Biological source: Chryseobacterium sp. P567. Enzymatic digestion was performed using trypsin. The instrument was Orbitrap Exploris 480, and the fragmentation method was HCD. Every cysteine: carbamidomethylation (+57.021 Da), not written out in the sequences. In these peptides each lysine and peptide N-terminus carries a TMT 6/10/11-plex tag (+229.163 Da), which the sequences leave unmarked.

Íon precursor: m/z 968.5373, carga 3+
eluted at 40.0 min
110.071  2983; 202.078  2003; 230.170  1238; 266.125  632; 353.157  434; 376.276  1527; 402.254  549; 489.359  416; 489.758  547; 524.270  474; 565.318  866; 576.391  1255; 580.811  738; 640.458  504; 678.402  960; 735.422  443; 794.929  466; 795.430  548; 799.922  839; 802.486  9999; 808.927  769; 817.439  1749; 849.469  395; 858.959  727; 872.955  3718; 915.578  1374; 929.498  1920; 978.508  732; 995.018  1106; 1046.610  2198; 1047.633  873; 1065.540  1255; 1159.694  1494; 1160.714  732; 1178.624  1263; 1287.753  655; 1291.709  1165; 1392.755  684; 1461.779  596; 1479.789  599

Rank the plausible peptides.
- TAYLGNESLLTSHQIMIPESLK: very strong, 99%

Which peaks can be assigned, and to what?
376.276	y1
489.359	y2
576.391	y3
802.486	y5
915.578	y6
1046.610	y7
1159.694	y8
1287.753	y9
402.254	b2
565.318	b3
678.402	b4
735.422	b5
849.469	b6
978.508	b7
1065.540	b8
1178.624	b9
1291.709	b10
1392.755	b11
1479.789	b12
808.927	b13^2
872.955	b14^2
929.498	b15^2
995.018	b16^2
1461.779	b12-H2O
799.922	b13-H2O^2
266.125	internal HQ
353.157	internal SHQ
110.071	imm H
230.170	cleaved tag

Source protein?
Cadmium-translocating P-type ATPase (cadA, A0A411DTI4, Chryseobacterium indologenes), residues 718 to 739.